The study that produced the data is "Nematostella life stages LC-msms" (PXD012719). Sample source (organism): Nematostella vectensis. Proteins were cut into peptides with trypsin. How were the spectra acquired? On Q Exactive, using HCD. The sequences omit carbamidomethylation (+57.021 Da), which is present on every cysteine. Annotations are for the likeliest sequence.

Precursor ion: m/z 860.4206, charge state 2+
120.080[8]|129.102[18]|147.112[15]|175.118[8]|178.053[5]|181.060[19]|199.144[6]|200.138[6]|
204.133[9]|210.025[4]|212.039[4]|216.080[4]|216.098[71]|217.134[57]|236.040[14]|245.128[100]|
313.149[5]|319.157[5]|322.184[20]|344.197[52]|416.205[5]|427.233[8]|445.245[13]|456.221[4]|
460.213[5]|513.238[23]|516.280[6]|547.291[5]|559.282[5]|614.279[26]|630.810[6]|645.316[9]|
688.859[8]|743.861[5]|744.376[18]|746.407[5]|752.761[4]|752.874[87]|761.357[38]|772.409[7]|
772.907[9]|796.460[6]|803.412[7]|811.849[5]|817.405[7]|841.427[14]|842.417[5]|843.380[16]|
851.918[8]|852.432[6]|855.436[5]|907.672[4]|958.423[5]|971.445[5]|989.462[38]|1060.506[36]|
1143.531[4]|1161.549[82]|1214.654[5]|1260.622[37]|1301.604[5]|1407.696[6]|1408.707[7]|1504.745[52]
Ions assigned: 147.112 y1; 204.133 y2; 319.157 y3; 456.221 y4; 513.238 y5; 614.279 y6; 761.357 y7; 989.462 y9; 1060.506 y10; 1161.549 y11; 1260.622 y12; 630.810 y12^2+; 1407.696 y13; 1504.745 y14; 752.874 y14^2+; 216.098 b2; 313.149 b3; 460.213 b4; 559.282 b5; 129.102 y1-H2O; 971.445 y9-H2O; 1143.531 y11-H2O; 743.861 y14-H2O^2+; 744.376 y14-NH3^2+; 842.417 b8-H2O; 843.380 b8-NH3; 851.918 prec-NH3^2+; 217.134 int PF-CO; 245.128 int PF; 344.197 int PFV; 445.245 int PFVT; 516.280 int PFVTA; 645.316 int PFVTAE; 120.080 imm. F; 1408.707 y13 isotope
Interpretation: SQPFVTAEVFTGHDGK 99%
Calculated monoisotopic mass: 1718.8264 Da; Intensity explained: 81%; Bond coverage: 13 of 15; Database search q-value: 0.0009; Measured neutral mass: 1718.827 Da; Cleavage: one end was not made by the enzyme